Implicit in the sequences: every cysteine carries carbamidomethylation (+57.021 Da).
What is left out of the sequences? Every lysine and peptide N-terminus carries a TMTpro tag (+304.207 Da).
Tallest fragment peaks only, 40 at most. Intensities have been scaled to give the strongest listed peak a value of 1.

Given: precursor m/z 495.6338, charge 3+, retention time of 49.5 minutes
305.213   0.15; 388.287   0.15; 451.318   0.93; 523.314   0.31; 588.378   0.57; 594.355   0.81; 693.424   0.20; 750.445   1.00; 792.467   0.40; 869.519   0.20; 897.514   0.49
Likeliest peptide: FAAVGFHK, almost certain, 99%
Modified residues: only the fixed ones; Calculated mass: 1483.8797 Da; Mass error: -0.1 ppm; Intensity explained: 97%; Bond coverage: 6 of 7; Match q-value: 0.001; From protein: Estradiol 17-beta-dehydrogenase 11 (HSD17B11, Q8NBQ5); Position in protein: 190-197; Organism: Homo sapiens; Measured neutral mass: 1483.880 Da; Order taken from the database: F1-A2
Fragment assignments: 305.213 = cleaved tag; 451.318 = y1; 523.314 = b2; 588.378 = y2; 594.355 = b3; 693.424 = b4; 750.445 = b5; 792.467 = y4; 869.519 = a6; 897.514 = b6

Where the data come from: The analysed material came from Homo sapiens. Enzymatic digestion was performed using trypsin. Data were collected on Q Exactive.